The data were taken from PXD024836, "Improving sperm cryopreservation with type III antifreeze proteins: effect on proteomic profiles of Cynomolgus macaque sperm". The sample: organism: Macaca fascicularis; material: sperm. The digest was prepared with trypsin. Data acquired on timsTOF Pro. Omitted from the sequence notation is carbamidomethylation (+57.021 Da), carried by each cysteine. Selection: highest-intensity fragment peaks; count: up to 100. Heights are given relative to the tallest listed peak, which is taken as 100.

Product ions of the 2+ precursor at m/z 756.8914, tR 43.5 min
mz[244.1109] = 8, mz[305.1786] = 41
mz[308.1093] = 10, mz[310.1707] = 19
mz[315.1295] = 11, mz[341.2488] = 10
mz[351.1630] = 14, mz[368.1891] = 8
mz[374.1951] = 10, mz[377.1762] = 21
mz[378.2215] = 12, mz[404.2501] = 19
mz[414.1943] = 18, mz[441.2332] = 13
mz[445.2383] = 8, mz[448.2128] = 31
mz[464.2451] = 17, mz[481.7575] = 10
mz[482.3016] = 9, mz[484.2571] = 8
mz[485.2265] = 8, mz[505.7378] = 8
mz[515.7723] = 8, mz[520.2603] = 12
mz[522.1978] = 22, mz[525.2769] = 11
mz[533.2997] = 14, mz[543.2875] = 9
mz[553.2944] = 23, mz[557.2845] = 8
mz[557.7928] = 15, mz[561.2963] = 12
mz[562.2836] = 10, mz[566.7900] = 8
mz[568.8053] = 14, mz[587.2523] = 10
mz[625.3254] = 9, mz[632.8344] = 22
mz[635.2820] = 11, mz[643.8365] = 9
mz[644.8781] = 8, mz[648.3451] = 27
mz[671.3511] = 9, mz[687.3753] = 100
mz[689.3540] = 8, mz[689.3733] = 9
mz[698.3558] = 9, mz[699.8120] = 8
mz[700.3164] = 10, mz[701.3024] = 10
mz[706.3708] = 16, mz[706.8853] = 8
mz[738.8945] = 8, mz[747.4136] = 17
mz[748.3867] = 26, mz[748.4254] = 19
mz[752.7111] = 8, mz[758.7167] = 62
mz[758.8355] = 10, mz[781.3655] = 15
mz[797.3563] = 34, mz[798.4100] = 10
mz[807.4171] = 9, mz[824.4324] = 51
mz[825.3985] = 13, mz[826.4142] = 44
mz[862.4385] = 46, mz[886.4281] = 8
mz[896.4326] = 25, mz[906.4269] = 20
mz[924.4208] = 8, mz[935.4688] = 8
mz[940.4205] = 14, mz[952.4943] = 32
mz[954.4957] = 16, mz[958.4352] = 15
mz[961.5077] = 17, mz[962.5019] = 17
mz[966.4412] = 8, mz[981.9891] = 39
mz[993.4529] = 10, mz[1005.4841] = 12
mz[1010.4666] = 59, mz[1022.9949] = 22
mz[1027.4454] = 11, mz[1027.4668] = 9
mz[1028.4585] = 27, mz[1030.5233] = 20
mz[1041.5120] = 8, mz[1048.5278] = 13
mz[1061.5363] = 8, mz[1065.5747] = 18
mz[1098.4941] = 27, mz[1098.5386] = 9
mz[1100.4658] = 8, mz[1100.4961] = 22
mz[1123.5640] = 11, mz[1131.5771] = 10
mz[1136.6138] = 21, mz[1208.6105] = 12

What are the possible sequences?
1. TFQALQHPWVTGK (99%)

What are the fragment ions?
y3 (305.1786), b3 (377.1762), y4 (404.2501), b4 (448.2128), HPWV internal (520.2603), y9++ (533.2997), b5-H2O (543.2875), b5 (561.2963), y10++ (568.8053), y11++ (632.8344), b6-H2O (671.3511), y6 (687.3753), b6 (689.3540), y12++ (706.3708), precursor-NH3++ (748.3867), y7-NH3 (807.4171), y7 (824.4324), b7 (826.4142), b8-NH3 (906.4269), y8-NH3 (935.4688), y8 (952.4943), y9 (1065.5747), y10 (1136.6138), b10 (1208.6105)

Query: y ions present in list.
y3, y4, y6, y7, y8, y9, y10, y11 and y12.